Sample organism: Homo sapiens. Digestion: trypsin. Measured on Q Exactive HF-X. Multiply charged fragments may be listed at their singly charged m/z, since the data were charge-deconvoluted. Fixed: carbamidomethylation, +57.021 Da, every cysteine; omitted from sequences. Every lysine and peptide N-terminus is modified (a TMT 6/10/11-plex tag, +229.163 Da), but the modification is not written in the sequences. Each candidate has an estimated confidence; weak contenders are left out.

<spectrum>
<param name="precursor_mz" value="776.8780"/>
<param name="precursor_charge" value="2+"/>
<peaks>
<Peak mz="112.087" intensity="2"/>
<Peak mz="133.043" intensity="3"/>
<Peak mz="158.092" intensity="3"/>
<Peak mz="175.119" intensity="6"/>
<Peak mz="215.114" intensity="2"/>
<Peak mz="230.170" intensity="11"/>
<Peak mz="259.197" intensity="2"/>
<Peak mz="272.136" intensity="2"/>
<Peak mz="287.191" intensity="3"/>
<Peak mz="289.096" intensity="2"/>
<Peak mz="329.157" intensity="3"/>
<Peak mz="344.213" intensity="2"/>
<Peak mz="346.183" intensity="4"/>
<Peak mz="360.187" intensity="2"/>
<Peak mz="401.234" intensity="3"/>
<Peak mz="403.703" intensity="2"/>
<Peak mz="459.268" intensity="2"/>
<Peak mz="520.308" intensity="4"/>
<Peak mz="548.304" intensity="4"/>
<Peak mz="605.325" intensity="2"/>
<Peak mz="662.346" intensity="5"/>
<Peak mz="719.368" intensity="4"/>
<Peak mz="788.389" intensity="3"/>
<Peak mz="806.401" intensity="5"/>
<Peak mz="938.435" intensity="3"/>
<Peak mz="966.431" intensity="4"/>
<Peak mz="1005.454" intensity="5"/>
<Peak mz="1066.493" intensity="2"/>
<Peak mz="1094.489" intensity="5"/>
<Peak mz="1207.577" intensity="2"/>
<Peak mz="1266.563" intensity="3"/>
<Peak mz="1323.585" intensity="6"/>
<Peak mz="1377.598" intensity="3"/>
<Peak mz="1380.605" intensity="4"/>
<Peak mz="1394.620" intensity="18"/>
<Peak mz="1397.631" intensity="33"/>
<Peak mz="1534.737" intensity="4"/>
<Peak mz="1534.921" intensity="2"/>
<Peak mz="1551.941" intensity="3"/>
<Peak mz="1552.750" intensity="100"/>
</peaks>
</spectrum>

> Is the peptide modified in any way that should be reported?
No.

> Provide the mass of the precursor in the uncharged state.
1551.741 Da, where the mass equals 2 times (m/z − 1.00728).

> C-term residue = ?
It is arginine (R).

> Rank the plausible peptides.
GGGFGGGSCQLGGGR
Confidence: 99%

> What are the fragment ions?
  112.087 immonium R-NH3
  133.043 immonium C(cam)
  158.092 y1-NH3
  175.119 y1
  215.114 y2-NH3
  230.170 intact tag
  259.197 a1
  272.136 y3-NH3
  287.191 b1
  329.157 y4-NH3
  344.213 b2
  346.183 y4
  401.234 b3
  459.268 y5
  520.308 a4
  548.304 b4
  605.325 b5
  662.346 b6
  719.368 b7
  788.389 b8-H2O
  806.401 b8
  938.435 a9
  966.431 b9
  1005.454 y11
  1066.493 a10
  1094.489 b10
  1207.577 b11
  1266.563 y14
  1552.750 p

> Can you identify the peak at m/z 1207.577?
Ion b11 is the peak at m/z 1207.577: the first 11 residues (GGGFGGGSCQL), charge 1+.

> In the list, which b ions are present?
b1, b2, b3, b4, b5, b6, b7, b8, b9, b10 and b11.